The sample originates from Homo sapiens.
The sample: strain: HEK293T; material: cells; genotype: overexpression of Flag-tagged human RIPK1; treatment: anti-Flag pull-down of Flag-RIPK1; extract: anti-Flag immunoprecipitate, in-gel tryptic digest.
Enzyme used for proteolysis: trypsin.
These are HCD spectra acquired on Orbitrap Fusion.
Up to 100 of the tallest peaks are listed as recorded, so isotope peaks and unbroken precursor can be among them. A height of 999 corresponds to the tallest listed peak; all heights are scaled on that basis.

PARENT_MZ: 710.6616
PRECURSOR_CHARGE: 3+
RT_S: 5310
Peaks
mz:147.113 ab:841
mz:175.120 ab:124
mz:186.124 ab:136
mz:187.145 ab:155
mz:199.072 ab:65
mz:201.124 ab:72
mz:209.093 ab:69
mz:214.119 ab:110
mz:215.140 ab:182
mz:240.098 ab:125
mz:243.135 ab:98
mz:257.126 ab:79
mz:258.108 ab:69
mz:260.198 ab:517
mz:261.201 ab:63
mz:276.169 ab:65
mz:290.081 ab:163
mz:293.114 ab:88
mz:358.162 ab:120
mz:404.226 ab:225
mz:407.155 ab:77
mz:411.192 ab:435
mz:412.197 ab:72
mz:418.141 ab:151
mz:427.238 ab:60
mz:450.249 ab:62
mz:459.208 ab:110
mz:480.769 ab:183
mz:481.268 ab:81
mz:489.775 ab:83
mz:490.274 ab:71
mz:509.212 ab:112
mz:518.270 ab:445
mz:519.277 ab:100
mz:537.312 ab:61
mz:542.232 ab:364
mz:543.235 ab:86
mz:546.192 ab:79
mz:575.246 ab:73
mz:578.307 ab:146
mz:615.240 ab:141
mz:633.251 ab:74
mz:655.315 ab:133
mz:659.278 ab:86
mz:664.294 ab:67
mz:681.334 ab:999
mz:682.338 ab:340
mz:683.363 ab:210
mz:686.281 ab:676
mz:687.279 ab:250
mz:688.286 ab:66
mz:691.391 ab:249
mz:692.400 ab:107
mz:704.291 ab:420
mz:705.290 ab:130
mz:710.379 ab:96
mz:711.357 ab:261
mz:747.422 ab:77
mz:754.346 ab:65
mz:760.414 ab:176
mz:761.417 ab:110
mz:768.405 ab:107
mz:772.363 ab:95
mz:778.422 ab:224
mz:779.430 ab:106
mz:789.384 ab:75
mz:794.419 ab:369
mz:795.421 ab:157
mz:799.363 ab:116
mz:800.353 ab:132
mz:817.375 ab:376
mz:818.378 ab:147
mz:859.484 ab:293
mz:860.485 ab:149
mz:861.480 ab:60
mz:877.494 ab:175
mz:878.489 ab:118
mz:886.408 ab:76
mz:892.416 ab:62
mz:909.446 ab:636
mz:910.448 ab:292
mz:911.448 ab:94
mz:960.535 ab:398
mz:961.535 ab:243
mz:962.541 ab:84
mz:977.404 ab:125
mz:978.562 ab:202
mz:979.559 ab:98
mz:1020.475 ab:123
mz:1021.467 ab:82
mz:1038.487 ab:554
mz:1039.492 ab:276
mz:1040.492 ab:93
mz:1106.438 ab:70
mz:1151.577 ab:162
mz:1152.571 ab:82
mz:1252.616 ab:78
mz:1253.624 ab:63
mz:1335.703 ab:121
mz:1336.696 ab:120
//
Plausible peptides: {"EPYENAIC(+57.02)EQQLIMC(+47.98)IK": "tentative"}
Ions assigned:
  147.11 y1 +K
  260.20 y2 +I
  411.19 y3 +C(+47.98)
  542.23 y4 +M
  655.32 y5 +I
  768.41 y6 +L
  633.25 b5
  704.29 b6 +A
  817.38 b7 +I
  977.40 b8 +C(+57.02)
  1106.44 b9 +E
  209.09 b2-H2O
  615.24 b5-H2O
  686.28 b6-H2O
  799.36 b7-H2O
  800.35 b7-NH3
  789.38 a7
  407.16 internal-YEN
  418.14 internal-C(+57.02)EQ
  509.21 internal-LIMC(+47.98)
  575.25 internal-PYENA
  261.20 y2 isotope
  412.20 y3 isotope
  543.24 y4 isotope
  687.28 b6-H2O isotope
  688.29 b6-H2O 2nd isotope
  705.29 b6 isotope
  818.38 b7 isotope